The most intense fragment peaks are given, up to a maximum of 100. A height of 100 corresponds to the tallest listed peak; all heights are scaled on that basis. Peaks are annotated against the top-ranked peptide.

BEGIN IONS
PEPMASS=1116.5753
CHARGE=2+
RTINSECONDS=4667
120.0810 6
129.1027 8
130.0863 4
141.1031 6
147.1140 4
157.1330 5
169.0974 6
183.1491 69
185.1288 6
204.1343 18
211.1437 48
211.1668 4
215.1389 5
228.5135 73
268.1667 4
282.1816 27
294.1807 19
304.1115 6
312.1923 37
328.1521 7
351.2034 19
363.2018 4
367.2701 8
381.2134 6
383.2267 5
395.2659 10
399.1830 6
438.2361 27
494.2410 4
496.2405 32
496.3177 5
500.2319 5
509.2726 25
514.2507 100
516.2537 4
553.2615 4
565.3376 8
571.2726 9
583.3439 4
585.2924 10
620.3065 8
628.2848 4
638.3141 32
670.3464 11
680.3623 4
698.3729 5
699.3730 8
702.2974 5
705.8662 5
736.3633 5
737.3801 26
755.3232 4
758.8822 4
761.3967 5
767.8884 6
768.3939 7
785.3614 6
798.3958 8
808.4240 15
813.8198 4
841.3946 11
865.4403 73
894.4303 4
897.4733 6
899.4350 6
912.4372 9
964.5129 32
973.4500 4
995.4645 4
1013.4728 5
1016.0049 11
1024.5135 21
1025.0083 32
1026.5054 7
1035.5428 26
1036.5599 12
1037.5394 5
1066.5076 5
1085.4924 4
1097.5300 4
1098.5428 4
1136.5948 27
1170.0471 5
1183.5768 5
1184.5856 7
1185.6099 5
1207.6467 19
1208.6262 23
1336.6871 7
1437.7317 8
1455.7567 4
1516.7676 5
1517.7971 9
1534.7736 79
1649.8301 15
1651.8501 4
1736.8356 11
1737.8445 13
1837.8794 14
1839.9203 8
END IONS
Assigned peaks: 204.1343 (y1 +K[+57.0215]) | 351.2034 (y2 +F) | 438.2361 (y3 +S) | 509.2726 (y4 +A) | 638.3141 (y5 +E) | 737.3801 (y6 +V) | 808.4240 (y7 +A) | 865.4403 (y8 +G) | 964.5129 (y9 +V) | 1035.5428 (y10 +A) | 1136.5948 (y11 +T) | 1207.6467 (y12 +A) | 1336.6871 (y13 +E) | 1437.7317 (y14 +T) | 1534.7736 (y15 +P) | 767.8884 (y15++) | 1736.8356 (y17 +SD) | 1837.8794 (y18 +T) | 1024.5135 (y20++ +PI) | 185.1288 (b2 +LA) | 282.1816 (b3 +P) | 395.2659 (b4 +I) | 496.3177 (b5 +T) | 583.3439 (b6 +S) | 698.3729 (b7 +D) | 620.3065 (y5-H2O) | 1516.7676 (y15-H2O) | 758.8822 (y15-H2O++) | 1016.0049 (y20-NH3++) | 565.3376 (b6-H2O) | 680.3623 (b7-H2O) | 157.1330 (a2) | 367.2701 (a4) | 141.1031 (AP-CO internal) | 169.0974 (AP internal) | 183.1491 (PI-CO internal) | 211.1437 (PI internal) | 215.1389 (IT internal) | 294.1807 (PIT-H2O internal) | 312.1923 (PIT internal) | 328.1521 (PTE internal) | 383.2267 (APIT internal) | 500.2319 (PTEAT internal) | 514.2507 (PITSD internal) | 571.2726 (PTEATA internal) | 120.0810 (imm(F)) | 768.3939 (y15++ isotope) | 1025.0083 (y20++ isotope) | 1737.8445 (y17 isotope)
Proposed peptide: LAPITSDPTEATAVGAVEASFK[+57.0215], probability 40%; else something unlisted, probability 60%

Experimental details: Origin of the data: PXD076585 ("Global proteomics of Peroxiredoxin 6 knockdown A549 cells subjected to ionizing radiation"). The biological source of the sample is Homo sapiens. Recorded for this sample: strain: A549; material: cells. Enzymatic digestion was performed using trypsin. Run on Orbitrap Exploris 480, fragmented with HCD.